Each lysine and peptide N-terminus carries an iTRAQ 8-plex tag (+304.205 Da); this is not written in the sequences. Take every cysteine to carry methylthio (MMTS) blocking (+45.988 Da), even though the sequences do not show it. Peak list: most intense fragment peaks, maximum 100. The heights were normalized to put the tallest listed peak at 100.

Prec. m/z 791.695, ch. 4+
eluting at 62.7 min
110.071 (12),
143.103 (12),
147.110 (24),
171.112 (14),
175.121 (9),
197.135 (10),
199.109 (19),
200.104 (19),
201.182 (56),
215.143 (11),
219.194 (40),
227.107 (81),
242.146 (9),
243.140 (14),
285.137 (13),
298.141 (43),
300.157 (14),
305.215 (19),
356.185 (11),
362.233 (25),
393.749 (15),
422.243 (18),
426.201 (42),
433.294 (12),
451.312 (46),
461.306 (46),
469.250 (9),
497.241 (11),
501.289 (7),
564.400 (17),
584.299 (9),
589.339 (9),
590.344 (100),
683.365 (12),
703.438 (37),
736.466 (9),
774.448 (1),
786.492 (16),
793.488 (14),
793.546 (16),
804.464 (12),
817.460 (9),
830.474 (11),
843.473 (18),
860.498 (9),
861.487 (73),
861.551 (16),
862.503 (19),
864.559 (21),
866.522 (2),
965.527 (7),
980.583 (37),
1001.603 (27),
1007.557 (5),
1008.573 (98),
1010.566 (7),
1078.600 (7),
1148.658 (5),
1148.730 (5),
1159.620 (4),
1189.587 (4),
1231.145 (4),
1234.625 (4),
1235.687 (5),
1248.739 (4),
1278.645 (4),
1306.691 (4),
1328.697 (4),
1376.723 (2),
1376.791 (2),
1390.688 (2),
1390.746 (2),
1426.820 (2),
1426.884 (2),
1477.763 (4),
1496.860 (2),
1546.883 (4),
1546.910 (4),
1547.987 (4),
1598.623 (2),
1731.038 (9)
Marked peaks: 451.31 -> y1+ +K; 564.40 -> y2+ +L; 864.56 -> y6+; 1001.60 -> y7+ +H; 1148.66 -> y8+ +F; 1376.79 -> y10+ +EV; 1546.88 -> y12+ +GL; 1731.04 -> y14+ +AL; 1078.60 -> y18++; 362.23 -> b1+ +G; 461.31 -> b2+ +V; 590.34 -> b3+ +E; 703.44 -> b4+ +I; 804.46 -> b5+ +T; 861.49 -> b6+ +G; 1008.57 -> b7+ +F; 843.47 -> b6-H2O+; 171.11 -> internal LG; 200.10 -> internal AQ; 298.14 -> internal PEA; 300.16 -> internal GLE; 110.07 -> imm(H)
Best match: GVEITGFPEAQALGLEVFHAGTALK [99%]
Modifications: only the fixed ones | Formula: C131[13C]14H231N35[15N]2O41 | Species: Homo sapiens | Order not shown by the fragments: P8-Q11, A12-L13, G14-L15, E16-V17, A20-A23

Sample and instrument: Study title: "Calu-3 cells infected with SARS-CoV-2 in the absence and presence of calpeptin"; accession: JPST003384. Sample species: Homo sapiens. Recorded for this sample: strain: Calu-3; material: cells. The protease here was trypsin. These spectra were measured on TripleTOF 5600.